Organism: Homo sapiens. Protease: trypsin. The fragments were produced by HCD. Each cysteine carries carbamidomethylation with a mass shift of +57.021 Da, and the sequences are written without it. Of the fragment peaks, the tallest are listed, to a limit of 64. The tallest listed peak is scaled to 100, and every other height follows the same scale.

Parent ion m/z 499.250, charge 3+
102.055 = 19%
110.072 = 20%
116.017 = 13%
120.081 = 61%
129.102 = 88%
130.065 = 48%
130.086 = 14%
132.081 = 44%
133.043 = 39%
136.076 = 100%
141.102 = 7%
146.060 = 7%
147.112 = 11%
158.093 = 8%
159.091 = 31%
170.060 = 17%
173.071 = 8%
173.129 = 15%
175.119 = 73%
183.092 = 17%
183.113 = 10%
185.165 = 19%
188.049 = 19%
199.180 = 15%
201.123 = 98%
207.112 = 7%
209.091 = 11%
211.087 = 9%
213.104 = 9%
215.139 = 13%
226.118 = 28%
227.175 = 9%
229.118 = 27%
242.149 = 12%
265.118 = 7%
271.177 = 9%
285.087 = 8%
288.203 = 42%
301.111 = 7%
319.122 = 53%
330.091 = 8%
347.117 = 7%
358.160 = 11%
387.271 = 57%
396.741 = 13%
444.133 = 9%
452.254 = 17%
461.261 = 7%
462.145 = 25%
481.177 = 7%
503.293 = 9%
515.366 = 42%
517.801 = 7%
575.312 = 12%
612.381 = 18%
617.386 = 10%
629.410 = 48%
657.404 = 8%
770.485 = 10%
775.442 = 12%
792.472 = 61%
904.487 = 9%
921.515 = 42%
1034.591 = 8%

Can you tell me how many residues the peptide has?
Its length is 11 residues.

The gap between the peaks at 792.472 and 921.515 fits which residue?
Observed difference: 129.043. Matching residue: glutamate (E). Residue mass: 129.043.

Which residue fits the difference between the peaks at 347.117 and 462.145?
Gap of 115.028 observed, consistent with residue mass 115.027 for aspartate (D).

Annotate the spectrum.
136.076: imm Y | 201.123: internal DL-CO | 175.119: y1 | 792.472: y6 | 387.271: y3 | 319.122: a2 | 629.410: y5 | 288.203: y2 | 921.515: y7 | 515.366: y4 | 133.043: a1 | 159.091: imm W | 229.118: internal DL | 462.145: b3 | 102.055: imm E | 612.381: y5-NH3 | 452.254: y7-H2O(2+) | 396.741: y6(2+) | 775.442: y6-NH3 | 575.312: y9(2+) | 358.160: internal DLE | 271.177: y2-NH3 | 444.133: b3-H2O | 904.487: y7-NH3 | 1034.591: y8 | 158.093: y1-NH3 | 347.117: b2 | 461.261: y7(2+) | 517.801: y8(2+)

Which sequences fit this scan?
{"CWDLEYNKVIR": "99%"}

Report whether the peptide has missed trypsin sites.
No cut occurred after K8, so the count is 1.

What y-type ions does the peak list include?
y1, y2, y3, y4, y5, y6, y7, y8 and y9.